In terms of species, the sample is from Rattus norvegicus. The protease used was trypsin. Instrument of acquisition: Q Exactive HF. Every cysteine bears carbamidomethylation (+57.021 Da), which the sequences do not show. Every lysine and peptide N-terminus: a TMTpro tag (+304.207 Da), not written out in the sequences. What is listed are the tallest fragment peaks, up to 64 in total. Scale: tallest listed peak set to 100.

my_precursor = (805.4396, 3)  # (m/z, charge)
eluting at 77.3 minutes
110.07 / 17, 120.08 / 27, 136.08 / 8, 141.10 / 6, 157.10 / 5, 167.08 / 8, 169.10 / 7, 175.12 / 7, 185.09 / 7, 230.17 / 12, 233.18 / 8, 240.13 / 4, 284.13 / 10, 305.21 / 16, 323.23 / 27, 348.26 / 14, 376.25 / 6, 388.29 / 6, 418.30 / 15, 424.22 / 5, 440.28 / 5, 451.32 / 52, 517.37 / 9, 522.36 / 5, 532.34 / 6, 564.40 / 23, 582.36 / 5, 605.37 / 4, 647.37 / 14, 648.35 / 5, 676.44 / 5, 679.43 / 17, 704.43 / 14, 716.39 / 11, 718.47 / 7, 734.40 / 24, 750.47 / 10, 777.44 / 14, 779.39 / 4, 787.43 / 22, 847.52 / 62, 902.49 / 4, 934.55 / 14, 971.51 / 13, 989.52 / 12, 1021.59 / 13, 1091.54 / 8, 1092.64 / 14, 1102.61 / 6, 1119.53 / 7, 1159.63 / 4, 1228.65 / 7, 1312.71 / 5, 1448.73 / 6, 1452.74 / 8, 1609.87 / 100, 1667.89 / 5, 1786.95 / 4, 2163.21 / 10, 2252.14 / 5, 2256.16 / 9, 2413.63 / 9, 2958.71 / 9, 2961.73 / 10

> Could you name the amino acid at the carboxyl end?
K (lysine).

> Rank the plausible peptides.
  AGVDSAPSLGSFSSPADIK (99%)

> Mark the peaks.
F immonium (120.08), AP-28 internal (141.10), GV internal (157.10), PS-18 internal (167.08), AP internal (169.10), PS internal (185.09), PAD internal (284.13), whole tag (305.21), a1 (348.26), b1 (376.25), y1 (451.32), b3 (532.34), y2 (564.40), b4 (647.37), y3 (679.43), b5-18 (716.39), b5 (734.40), y4 (750.47), b6-18 (787.43), y5 (847.52), b7 (902.49), y6 (934.55), b8-18 (971.51), b8 (989.52), y7 (1021.59), b9 (1102.61), b10 (1159.63), b11-18 (1228.65), y10 (1312.71), y13 (1609.87)

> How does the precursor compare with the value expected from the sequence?
Theoretical m/z = 805.4401, thus error = -0.7 ppm.

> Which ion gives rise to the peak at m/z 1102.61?
The peak at m/z 1102.61 is assigned to b9, which represents the first 9 residues (AGVDSAPSL), charge 1+.